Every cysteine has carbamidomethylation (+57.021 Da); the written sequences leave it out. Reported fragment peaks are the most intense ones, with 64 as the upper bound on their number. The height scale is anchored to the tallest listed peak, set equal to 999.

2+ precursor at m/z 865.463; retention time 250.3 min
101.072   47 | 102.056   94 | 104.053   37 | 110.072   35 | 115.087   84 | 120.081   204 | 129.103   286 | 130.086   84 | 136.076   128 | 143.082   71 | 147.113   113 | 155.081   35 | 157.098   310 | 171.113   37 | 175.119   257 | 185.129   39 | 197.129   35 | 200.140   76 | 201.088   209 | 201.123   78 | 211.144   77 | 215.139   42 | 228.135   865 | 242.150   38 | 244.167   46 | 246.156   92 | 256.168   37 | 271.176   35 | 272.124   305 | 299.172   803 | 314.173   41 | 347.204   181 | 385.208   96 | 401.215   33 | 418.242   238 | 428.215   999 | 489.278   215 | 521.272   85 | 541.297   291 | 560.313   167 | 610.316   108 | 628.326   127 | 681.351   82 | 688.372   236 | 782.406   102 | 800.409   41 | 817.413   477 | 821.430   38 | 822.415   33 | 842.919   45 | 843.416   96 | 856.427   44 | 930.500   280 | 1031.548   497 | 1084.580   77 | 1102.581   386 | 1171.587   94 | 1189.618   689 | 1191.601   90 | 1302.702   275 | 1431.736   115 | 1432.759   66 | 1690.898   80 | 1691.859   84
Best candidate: [+43.0058]-LAAELSATLEQAAATAR, 0.99
PTMs: carbamylation on the N-terminus | Elemental formula: C72H124N22O27 | Monoisotopic mass: 1728.9006 Da | Explained intensity: 85% | Measured neutral mass: 1728.911 Da
Interpreted peaks:
| m/z | ion |
|---|---|
| 101.072 | imm(Q) |
| 102.056 | imm(E) |
| 115.087 | int. AA-CO |
| 129.103 | a1 |
| 143.082 | int. AA |
| 157.098 | b1 |
| 175.119 | y1 |
| 197.129 | int. TL-H2O |
| 200.140 | a2 |
| 201.088 | int. AE |
| 201.123 | int. LS |
| 215.139 | int. TL |
| 228.135 | b2 |
| 246.156 | y2 |
| 271.176 | a3 |
| 272.124 | int. AAE |
| 299.172 | b3 |
| 314.173 | int. AEL |
| 347.204 | y3 |
| 385.208 | int. AAEL |
| 401.215 | y4-NH3 |
| 418.242 | y4 |
| 428.215 | b4 |
| 489.278 | y5 |
| 541.297 | b5 |
| 560.313 | y6 |
| 610.316 | b6-H2O |
| 628.326 | b6 |
| 681.351 | b7-H2O |
| 688.372 | y7 |
| 782.406 | b8-H2O |
| 800.409 | b8 |
| 817.413 | y8 |
| 930.500 | y9 |
| 1031.548 | y10 |
| 1084.580 | y11-H2O |
| 1102.581 | y11 |
| 1189.618 | y12 |
| 1302.702 | y13 |
| 1431.736 | y14 |

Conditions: Sample source (organism): Homo sapiens. Sample details: material: cell line; strain: IGROV1CP. How were the ions fragmented? By HCD.